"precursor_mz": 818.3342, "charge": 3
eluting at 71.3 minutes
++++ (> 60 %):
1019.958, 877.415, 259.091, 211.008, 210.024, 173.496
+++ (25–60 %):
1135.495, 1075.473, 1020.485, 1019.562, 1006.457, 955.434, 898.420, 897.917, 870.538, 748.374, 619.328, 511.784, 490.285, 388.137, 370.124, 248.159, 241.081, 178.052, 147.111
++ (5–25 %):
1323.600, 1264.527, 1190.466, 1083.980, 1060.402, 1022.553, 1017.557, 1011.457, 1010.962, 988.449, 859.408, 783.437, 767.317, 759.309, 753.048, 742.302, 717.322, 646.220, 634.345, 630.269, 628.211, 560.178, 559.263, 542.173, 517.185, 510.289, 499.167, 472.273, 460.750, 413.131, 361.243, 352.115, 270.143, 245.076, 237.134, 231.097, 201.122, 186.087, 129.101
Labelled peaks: {"y1-H2O": 129.10, "y1": 147.11, "b2": 201.12, "y4-NH3(2+)": 237.13, "y2": 248.16, "y3": 361.24, "y4-H2O": 472.27, "y4": 490.29, "y5": 619.33, "b6": 630.27, "y6": 748.37, "b7": 759.31, "y7-H2O": 859.41, "y7": 877.42, "y8-H2O": 988.45, "y8": 1006.46, "b10": 1060.40, "y9": 1135.50, "y10": 1264.53}
Top candidate: ISDGQEEADDEEEEEEEEITK
Reliability: 99%
Modifications: none | Elemental formula: C97H149N23O51 | Calculated monoisotopic mass: 2451.9773 Da | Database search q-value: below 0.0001 | Species: Mus musculus | Measured neutral mass: 2451.981 Da

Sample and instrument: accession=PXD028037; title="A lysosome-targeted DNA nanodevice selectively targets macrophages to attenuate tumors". The sample under study is from Mus musculus. Digestion: trypsin. Precursors were fragmented using HCD; instrument: Orbitrap Fusion Lumos.